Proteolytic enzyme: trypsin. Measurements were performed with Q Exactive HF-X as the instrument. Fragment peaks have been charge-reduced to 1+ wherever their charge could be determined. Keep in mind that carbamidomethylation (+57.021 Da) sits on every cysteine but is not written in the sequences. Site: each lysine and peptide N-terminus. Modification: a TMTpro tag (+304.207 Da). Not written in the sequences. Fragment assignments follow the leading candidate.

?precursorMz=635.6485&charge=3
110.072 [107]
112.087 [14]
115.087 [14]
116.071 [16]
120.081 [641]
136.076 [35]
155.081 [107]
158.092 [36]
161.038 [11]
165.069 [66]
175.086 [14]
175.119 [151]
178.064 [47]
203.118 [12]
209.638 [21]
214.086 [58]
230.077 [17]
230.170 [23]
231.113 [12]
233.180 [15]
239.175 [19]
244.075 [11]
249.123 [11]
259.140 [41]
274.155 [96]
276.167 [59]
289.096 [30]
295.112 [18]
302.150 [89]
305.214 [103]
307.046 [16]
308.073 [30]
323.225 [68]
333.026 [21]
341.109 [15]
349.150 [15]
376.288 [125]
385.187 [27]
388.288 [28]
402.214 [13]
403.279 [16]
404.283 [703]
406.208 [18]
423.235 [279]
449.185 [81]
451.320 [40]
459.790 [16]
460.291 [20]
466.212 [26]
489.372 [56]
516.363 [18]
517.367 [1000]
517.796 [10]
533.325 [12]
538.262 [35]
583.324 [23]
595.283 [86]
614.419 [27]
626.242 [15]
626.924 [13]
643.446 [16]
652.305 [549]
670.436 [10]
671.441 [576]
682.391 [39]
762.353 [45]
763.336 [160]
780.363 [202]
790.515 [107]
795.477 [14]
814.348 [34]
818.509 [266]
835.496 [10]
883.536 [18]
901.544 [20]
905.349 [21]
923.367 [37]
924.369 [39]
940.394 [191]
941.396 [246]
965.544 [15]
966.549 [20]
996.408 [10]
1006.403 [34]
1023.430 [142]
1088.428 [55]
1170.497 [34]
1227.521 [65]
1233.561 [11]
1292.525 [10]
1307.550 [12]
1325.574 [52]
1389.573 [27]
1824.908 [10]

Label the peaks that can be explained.
imm. R-NH3: 112.087
imm. F: 120.081
int(PG): 155.081
y1-NH3: 158.092
y1: 175.119
y3-H2O++: 203.118
int(GGD): 230.077
int(FT-H2O): 231.113
int(FT): 249.123
y2-NH3: 259.140
y2: 276.167
int(CQ): 289.096
int(FM[Oxidation]): 295.112
int(PGF): 302.150
tag ion: 305.214
int(M[Oxidation]C): 308.073
a1: 376.288
b1: 404.283
y3-NH3: 406.208
y3: 423.235
int(PGFM[Oxidation]): 449.185
a2: 489.372
b2: 517.367
y4: 538.262
y5: 595.283
b3: 614.419
a4: 643.446
y6: 652.305
b4: 671.441
y7-H2O: 762.353
y7-NH3: 763.336
y7: 780.363
a5: 790.515
b5: 818.509
b6-CH4SO: 901.544
y8-NH3: 923.367
y8-NH3 13C: 924.369
y8: 940.394
b6: 965.544
y9-CH4SO: 1023.430
y10-CH4SO: 1170.497
y11-CH4SO: 1227.521

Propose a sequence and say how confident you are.
VIPGFM[Oxidation]CQGGDFTR
Assignment confidence: firm
Close rivals: none

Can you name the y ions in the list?
y1, y2, y3, y4, y5, y6, y7 and y8.

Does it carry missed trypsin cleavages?
The peptide contains none.

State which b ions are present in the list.
b1, b2, b3, b4, b5 and b6.

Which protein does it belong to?
Peptidyl-prolyl cis-trans isomerase (PPIA, A0A9F2QTF1), residues 56 to 69.